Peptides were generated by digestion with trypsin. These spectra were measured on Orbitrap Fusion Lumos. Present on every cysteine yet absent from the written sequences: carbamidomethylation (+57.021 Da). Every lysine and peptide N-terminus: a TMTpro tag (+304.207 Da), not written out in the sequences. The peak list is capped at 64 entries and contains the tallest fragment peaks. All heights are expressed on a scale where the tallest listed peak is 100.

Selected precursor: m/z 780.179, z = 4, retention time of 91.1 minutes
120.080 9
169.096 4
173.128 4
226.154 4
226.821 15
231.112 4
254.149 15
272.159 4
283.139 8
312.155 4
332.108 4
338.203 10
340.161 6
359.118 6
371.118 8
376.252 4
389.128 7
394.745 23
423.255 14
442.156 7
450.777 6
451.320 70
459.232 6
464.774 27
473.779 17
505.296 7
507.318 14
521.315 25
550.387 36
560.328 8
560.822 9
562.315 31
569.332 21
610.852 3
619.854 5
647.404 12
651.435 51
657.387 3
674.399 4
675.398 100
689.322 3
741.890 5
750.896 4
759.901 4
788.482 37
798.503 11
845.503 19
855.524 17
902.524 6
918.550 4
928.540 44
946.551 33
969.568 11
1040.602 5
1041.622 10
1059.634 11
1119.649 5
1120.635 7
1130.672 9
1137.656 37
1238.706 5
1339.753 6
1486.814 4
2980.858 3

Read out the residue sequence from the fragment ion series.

A neutral mass of 3116.687 Da follows from the precursor at m/z 780.179 with charge 4+.

With water plus a proton (19.018) as the starting point, the y ladder from the C-terminus reads:
y1 451.320: +432.302 = K(+304.21)
y2 550.387: +99.067 = V
y3 651.435: +101.048 = T
y4 798.503: +147.068 = F
y5 855.524: +57.021 = G
y6 969.568: +114.044 = N
y7 1040.602: +71.034 = A
y8 1137.656: +97.054 = P
y9 1238.706: +101.050 = T
y10 1339.753: +101.047 = T
y11 1486.814: +147.061 = F
The last y ion falls 1630.88 short of MH+, which corresponds to an unassigned stretch

Here is the b series, read from the N-terminus and starting from a proton (1.007):
b1 376.252: +375.245 = A with the terminal +304.21
b2 505.296: +129.044 = E
b3 562.315: +57.019 = G
b4 675.398: +113.083 = L/I
b5 788.482: +113.084 = L/I
b6 845.503: +57.021 = G
b7 946.551: +101.048 = T
b8 1059.634: +113.083 = L/I
b9 1130.672: +71.038 = A

Across the two ladders, b 1130.672 to the complement of y 1486.814: 501.22 = an unassigned stretch

Putting the steps together: AEGLLGTLA[501.22]FTTPANGFTVK. This is not a full sequence. Leu and Ile weigh the same, so both are written L.

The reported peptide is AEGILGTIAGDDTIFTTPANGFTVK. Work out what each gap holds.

501.22 Da is GDDTI, whose residues add up to 501.207.
Total: 3116.689 Da calculated, 3116.687 Da from the precursor.

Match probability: 0.99
Fragment ions:
| m/z | ion |
|---|---|
| 120.080 | immonium F |
| 169.096 | internal PA |
| 254.149 | internal LGT-18 |
| 272.159 | internal LGT |
| 283.139 | internal PAN |
| 332.108 | internal DDT |
| 340.161 | internal PANG |
| 359.118 | internal AGDD |
| 376.252 | b(1) |
| 389.128 | internal GDDT |
| 451.320 | y(1) |
| 505.296 | b(2) |
| 550.387 | y(2) |
| 560.328 | y(8)-18^2 |
| 560.822 | y(8)-17^2 |
| 562.315 | b(3) |
| 569.332 | y(8)^2 |
| 610.852 | y(9)-18^2 |
| 619.854 | y(9)^2 |
| 647.404 | a(4) |
| 651.435 | y(3) |
| 657.387 | b(4)-18 |
| 675.398 | b(4) |
| 788.482 | b(5) |
| 798.503 | y(4) |
| 845.503 | b(6) |
| 855.524 | y(5) |
| 928.540 | b(7)-18 |
| 946.551 | b(7) |
| 969.568 | y(6) |
| 1040.602 | y(7) |
| 1041.622 | b(8)-18 |
| 1059.634 | b(8) |
| 1119.649 | y(8)-18 |
| 1120.635 | y(8)-17 |
| 1130.672 | b(9) |
| 1137.656 | y(8) |
| 1238.706 | y(9) |
| 1339.753 | y(10) |
| 1486.814 | y(11) |